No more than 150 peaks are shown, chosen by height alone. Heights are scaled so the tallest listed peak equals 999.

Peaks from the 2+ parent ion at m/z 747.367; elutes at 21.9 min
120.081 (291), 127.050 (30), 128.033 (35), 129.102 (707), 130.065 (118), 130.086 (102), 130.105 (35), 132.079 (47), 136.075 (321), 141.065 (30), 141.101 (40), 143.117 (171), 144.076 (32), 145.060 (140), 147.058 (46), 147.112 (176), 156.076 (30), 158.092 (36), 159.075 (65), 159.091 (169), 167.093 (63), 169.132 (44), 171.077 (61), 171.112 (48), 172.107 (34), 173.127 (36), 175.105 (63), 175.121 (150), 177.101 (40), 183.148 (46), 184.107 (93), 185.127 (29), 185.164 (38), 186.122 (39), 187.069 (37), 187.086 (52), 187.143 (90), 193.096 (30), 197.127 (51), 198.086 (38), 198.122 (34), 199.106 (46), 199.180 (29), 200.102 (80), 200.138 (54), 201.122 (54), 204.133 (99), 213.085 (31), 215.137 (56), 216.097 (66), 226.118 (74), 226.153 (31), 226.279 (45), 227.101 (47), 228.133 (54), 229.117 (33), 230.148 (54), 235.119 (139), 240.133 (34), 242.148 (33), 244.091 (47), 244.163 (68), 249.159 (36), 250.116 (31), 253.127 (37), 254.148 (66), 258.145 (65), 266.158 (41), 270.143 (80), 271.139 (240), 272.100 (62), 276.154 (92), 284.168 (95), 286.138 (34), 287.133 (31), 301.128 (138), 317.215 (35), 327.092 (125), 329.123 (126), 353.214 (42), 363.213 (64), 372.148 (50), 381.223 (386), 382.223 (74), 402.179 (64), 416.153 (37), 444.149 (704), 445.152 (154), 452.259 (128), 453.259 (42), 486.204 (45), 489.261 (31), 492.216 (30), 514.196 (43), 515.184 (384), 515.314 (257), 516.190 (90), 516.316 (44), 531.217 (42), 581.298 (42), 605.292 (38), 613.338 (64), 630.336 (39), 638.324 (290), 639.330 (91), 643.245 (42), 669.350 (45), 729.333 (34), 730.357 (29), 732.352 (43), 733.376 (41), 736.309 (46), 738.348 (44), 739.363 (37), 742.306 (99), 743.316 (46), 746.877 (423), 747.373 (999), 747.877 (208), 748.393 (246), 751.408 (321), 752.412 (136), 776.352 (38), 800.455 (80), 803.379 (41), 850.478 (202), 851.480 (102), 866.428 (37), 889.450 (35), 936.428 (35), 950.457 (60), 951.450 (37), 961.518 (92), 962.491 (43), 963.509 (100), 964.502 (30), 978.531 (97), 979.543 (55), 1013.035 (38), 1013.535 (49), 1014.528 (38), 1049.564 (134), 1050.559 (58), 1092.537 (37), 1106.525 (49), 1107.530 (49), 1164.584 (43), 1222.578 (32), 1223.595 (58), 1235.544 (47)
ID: (cam)-VNMEYGLDPTIGK, probability 70%
Assigned peaks: 129.102 (a1), 130.086 (y1-NH3), 130.105 (a1 13C), 136.075 (imm. Y), 147.112 (y1), 186.122 (y2-H2O), 204.133 (y2), 253.127 (b2-H2O), 271.139 (b2), 286.138 (int(GLD)), 317.215 (y3), 363.213 (y7-H2O(2+)), 402.179 (b3), 514.196 (b4-NH3), 515.314 (y5), 516.316 (y5 13C), 531.217 (b4), 630.336 (y6), 738.348 (p-H2O(2+)), 800.455 (y8), 963.509 (y9), 1092.537 (y10), 1223.595 (y11)

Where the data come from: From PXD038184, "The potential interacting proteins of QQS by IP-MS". Source organism: Arabidopsis thaliana. Sample conditions: material: anthers; time: flower stage 12-15; extract: immunoprecipitate. The digesting enzyme was trypsin. Instrument: LTQ, HCD.